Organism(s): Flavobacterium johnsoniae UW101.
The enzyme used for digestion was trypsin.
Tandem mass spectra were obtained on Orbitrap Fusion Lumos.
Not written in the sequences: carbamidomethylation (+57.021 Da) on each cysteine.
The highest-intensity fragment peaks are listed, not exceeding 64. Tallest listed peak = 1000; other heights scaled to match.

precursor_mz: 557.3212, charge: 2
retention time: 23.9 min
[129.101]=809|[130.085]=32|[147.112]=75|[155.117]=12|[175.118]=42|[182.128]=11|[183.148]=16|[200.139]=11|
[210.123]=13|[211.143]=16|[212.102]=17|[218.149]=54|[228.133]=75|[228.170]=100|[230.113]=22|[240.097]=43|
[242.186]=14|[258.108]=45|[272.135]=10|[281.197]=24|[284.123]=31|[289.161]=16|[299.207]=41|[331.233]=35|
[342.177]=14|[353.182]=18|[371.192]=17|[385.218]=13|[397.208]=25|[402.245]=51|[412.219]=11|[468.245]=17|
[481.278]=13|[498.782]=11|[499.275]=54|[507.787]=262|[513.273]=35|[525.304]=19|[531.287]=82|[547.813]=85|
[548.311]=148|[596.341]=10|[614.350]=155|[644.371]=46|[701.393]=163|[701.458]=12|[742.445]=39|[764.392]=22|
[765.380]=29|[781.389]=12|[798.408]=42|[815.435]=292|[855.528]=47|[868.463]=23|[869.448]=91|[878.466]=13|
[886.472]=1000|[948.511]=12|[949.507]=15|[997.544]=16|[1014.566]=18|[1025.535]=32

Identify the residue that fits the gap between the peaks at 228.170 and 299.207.
The difference is 71.037, which corresponds to alanine (A), residue mass 71.037.

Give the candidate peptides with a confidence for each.
VKANGIELNR
Assignment confidence: 99%

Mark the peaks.
175.118 y1, 200.139 int KA, 211.143 b2-NH3, 228.133 int LN, 228.170 b2, 272.135 y2-NH3, 281.197 b3-H2O, 289.161 y2, 299.207 b3, 385.218 y3-NH3, 402.245 y3, 498.782 y9-H2O^2+, 499.275 y9-NH3^2+, 507.787 y9^2+, 513.273 y4-H2O, 531.287 y4, 548.311 prec-H2O^2+, 644.371 y5, 701.393 y6, 798.408 y7-NH3, 815.435 y7, 868.463 y8-H2O, 869.448 y8-NH3, 886.472 y8, 997.544 y9-NH3, 1014.566 y9
Likely interfering peptide: QEIKPADIAK, 2+, precursor 556.82. Ions: 147.112 y1, 218.149 y2, 258.108 b2, 331.233 y3, 371.192 b3, 596.341 b5, 614.350 y6, 742.445 y7, 855.528 y8